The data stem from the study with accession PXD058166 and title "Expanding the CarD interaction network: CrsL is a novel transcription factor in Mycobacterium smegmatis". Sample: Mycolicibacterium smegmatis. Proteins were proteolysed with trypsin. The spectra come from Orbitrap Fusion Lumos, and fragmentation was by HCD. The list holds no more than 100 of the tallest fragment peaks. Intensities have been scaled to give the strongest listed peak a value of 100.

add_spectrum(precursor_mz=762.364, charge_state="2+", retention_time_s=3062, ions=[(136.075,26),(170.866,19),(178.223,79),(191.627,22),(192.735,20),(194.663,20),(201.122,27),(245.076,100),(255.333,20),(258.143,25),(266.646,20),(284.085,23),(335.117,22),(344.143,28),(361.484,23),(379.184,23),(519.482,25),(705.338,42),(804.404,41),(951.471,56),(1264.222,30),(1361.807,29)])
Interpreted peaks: 201.122 (int VT), 245.076 (b2), 258.143 (y2-H2O), 344.143 (b3), 705.338 (y6), 804.404 (y7), 951.471 (y8)
Proposed peptide: DEVTQFVSDNLEK (prob. 90%)
Bond coverage: 5 of 12 | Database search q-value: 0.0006 | From protein: Twin-arginine translocation pathway signal (MSMEI_0864, I7G492) | Protein positions: 48-60 | Residues the ladder does not order: D1-E2, T4-Q5, S8-K13